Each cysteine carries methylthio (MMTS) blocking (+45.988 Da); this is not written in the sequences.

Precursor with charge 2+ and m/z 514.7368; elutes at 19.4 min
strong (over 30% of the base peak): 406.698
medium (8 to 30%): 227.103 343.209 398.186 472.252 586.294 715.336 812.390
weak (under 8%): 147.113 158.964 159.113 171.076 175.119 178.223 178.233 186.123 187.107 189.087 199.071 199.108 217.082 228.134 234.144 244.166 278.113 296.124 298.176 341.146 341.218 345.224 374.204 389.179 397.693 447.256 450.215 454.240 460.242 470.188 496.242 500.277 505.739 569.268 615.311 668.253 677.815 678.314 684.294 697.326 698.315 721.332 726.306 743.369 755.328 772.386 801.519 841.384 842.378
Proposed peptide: ESPENEPAR [very strong, 99%]
Chemical formula: C41H65N13O18; Explained intensity: 77%; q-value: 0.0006; Protein match: Spindlin interactor and repressor of chromatin-binding protein (Spindoc, Q05AH6); Protein positions: 222-230; Residues the ladder does not order: P7-A8
Labelled peaks: 175.119 (y1) | 189.087 (a2) | 199.071 (b2-H2O) | 199.108 (PE-CO internal) | 217.082 (b2) | 227.103 (PE internal) | 296.124 (b3-H2O) | 341.146 (PEN internal) | 343.209 (y3) | 397.693 (y7-H2O^2) | 398.186 (y7-NH3^2) | 406.698 (y7^2) | 450.215 (y8^2) | 454.240 (y4-H2O) | 470.188 (PENE internal) | 472.252 (y4) | 569.268 (y5-NH3) | 586.294 (y5) | 668.253 (b6-H2O) | 697.326 (y6-H2O) | 698.315 (y6-NH3) | 715.336 (y6) | 812.390 (y7)

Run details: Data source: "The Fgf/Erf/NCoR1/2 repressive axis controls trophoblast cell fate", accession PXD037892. Sample origin: Mus musculus. Sample details: strain: TSGFP trophoblast stem cell line; material: trophoblast stem cells; genotype: Tbl1x-3xFlag overexpression; treatment: PD0325901; dose: 3 µM; extract: anti-FLAG co-immunoprecipitation of nuclear extract, on-bead digest; method: Orbitrap Fusion Lumos. Enzyme: trypsin. Note that fragmentation was by HCD.